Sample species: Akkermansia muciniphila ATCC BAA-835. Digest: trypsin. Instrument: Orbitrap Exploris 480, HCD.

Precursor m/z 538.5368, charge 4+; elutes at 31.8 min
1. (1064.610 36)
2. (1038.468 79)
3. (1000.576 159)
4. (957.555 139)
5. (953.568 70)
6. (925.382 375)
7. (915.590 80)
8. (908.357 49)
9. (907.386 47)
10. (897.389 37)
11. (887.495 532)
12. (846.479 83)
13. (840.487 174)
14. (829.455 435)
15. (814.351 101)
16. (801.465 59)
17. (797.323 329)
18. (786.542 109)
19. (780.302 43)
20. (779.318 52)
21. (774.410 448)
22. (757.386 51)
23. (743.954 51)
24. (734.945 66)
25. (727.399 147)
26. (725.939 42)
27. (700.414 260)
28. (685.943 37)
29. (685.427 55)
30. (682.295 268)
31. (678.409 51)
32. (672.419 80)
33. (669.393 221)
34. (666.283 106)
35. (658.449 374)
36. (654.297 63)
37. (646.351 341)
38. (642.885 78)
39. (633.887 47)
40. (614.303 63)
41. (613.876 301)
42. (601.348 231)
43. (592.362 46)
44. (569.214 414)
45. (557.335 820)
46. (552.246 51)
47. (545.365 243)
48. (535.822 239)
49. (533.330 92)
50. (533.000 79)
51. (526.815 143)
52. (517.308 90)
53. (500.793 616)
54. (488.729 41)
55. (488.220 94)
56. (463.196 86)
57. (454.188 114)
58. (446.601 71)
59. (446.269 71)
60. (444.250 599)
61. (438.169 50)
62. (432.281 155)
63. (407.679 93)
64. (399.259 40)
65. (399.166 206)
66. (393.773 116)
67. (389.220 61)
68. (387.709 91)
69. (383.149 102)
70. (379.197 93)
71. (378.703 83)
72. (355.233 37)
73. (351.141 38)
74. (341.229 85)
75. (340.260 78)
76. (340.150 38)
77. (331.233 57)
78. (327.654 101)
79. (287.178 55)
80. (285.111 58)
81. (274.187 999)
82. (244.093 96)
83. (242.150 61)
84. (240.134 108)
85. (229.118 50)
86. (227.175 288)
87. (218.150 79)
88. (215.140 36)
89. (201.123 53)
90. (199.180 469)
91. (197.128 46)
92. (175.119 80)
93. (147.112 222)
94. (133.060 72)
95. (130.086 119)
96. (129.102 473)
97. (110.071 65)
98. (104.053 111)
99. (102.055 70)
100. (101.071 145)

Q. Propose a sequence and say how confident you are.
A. MNHADLDQLLILQEKDVR - firm

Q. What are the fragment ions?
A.
mz,ion
101.071,imm(Q)
102.055,imm(E)
104.053,imm(M)
110.071,imm(H)
175.119,y1
199.180,internal LL-CO
201.123,internal DL-CO
227.175,internal LL
229.118,internal DL
242.150,internal QL
244.093,internal DQ
274.187,y2
285.111,b5(2+)
340.260,internal LLI
355.233,internal QLL
378.703,y6-H2O(2+)
379.197,y6-NH3(2+)
383.149,b3
387.709,y6(2+)
399.166,b7(2+)
444.250,y7(2+)
454.188,b4
463.196,b8(2+)
500.793,y8(2+)
517.308,y4
557.335,y9(2+)
569.214,b5
613.876,y10(2+)
646.351,y5
669.393,y11-NH3(2+)
682.295,b6
757.386,y6-NH3
774.410,y6
779.318,b7-H2O
780.302,b7-NH3
797.323,b7
887.495,y7
897.389,a8
908.357,b8-NH3
925.382,b8
1000.576,y8
1038.468,b9

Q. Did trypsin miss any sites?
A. The peptide has 1, after K15.

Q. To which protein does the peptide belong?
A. Uncharacterized protein (Amuc_0574, B2UPD4), residues 7 to 24.

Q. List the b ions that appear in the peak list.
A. b3, b4, b5, b6, b7, b8 and b9.